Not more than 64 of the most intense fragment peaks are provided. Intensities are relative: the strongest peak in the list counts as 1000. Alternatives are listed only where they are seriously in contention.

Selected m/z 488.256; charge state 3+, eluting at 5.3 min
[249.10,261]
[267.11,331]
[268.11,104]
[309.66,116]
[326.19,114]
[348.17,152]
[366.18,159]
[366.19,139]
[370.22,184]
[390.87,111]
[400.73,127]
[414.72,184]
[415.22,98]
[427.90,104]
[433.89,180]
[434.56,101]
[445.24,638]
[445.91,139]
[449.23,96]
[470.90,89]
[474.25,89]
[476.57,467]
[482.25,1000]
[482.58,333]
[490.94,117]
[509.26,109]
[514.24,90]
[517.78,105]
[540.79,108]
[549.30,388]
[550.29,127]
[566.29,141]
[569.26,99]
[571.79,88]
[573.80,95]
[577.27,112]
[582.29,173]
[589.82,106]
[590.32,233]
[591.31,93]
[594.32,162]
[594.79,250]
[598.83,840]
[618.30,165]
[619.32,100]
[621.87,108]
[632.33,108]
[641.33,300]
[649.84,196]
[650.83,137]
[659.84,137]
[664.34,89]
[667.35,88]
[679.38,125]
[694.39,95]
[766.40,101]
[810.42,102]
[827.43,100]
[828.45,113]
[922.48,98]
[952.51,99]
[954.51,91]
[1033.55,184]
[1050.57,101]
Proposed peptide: EHVNRPINGNGKQ
Chance of being right: 99%
Close rivals: none in contention
Modifications: none; Chemical formula: C60H99N23O20; Calculated monoisotopic mass: 1461.7437 Da; Cleavages seen: 7 of 12; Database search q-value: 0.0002
Labelled peaks: 249.10 [b2-H2O], 267.11 [b2], 309.66 [b5-H2O^2], 348.17 [b3-H2O], 366.18 [b3], 370.22 [internal VNR], 415.22 [b7-NH3^2], 445.24 [y12^3], 482.25 [prec-H2O^3], 482.58 [prec-NH3^3], 509.26 [b9^2], 549.30 [y10^2], 566.29 [b10^2], 590.32 [y11-NH3^2], 594.79 [b11^2], 598.83 [y11^2], 618.30 [b5-H2O], 649.84 [b12-H2O^2], 667.35 [y12^2], 810.42 [y8-NH3], 827.43 [y8], 828.45 [b7-H2O]

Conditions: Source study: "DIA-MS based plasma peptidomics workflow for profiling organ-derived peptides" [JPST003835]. This one is from Mus musculus. Experimental condition: material: liver; extract: endogenous peptide extract. Prep note: protease digestion skipped. MS instrument: timsTOF HT.